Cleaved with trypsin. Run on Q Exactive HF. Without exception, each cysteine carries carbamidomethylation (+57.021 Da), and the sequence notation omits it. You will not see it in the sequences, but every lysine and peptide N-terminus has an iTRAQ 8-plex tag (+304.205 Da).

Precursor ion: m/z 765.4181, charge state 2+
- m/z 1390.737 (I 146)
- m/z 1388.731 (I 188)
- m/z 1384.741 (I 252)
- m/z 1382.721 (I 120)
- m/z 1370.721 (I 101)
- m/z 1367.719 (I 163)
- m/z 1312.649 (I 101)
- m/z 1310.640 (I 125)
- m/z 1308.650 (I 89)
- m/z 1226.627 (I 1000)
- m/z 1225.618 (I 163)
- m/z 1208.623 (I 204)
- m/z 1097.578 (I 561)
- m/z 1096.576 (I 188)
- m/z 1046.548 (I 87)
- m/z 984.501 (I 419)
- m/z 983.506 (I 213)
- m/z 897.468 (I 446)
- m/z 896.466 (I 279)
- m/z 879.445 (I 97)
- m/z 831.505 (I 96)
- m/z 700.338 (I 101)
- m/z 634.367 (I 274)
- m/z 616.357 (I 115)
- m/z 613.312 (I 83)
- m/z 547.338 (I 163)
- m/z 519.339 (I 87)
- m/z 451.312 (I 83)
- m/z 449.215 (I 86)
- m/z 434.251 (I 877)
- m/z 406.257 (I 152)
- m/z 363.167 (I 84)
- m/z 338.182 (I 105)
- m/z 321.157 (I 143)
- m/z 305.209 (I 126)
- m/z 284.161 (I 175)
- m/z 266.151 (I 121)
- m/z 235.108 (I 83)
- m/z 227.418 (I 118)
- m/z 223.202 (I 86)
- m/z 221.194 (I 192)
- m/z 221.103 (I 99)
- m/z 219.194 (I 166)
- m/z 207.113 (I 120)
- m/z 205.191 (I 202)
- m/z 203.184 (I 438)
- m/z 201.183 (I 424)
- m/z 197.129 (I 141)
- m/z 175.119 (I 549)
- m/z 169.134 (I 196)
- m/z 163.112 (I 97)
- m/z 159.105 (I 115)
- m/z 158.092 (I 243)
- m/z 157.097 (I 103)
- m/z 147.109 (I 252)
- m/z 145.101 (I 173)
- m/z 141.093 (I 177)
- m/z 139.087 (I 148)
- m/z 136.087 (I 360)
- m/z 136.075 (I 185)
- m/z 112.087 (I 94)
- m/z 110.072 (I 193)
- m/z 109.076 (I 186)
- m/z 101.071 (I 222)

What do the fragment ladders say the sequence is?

With a charge of 2+, the precursor at m/z 765.4181 amounts to 1528.822 Da as a neutral molecule.

y series, C-terminal residue first, counted from water plus a proton (19.018):
y1 175.119: +156.101 = R
y2 338.182: +163.063 = Y
y4 613.312: +275.130 = possibly F + Q (order not shown)
y5 700.338: +87.026 = S
y7 896.466: +196.128 = possibly P + V (order not shown)
y8 983.506: +87.040 = S
y9 1096.576: +113.070 = L/I
Mass difference, last y ion to MH+: 433.25 = E with the terminal +304.21

b-ion ladder, read starting at the N-terminus, from a single proton (1.007):
b1 434.251: +433.244 = E with the terminal +304.21
b2 547.338: +113.087 = L/I
b3 634.367: +87.029 = S

That gives ELS{196.128}S{275.130}YR; these steps do not settle the rest. Mass does not tell L from I, so L stands for either.

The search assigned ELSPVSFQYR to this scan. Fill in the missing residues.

196.128 Da is PV, whose residues add up to 196.121.
275.130 Da is FQ, whose residues add up to 275.127.
The peptide's calculated mass is 1528.819 Da.

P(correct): 99%
Annotation: 175.119 y1 | 338.182 y2 | 613.312 y4 | 700.338 y5 | 896.466 y7 | 983.506 y8 | 1096.576 y9 | 434.251 b1 | 547.338 b2 | 634.367 b3 | 158.092 y1-NH3 | 321.157 y2-NH3 | 449.215 y3-NH3 | 879.445 y7-NH3 | 616.357 b3-H2O | 406.257 a1 | 519.339 a2 | 266.151 internal-SPV-H2O | 284.161 internal-SPV | 363.167 internal-SFQ | 101.071 imm. Q | 112.087 imm. R-NH3 | 136.075 imm. Y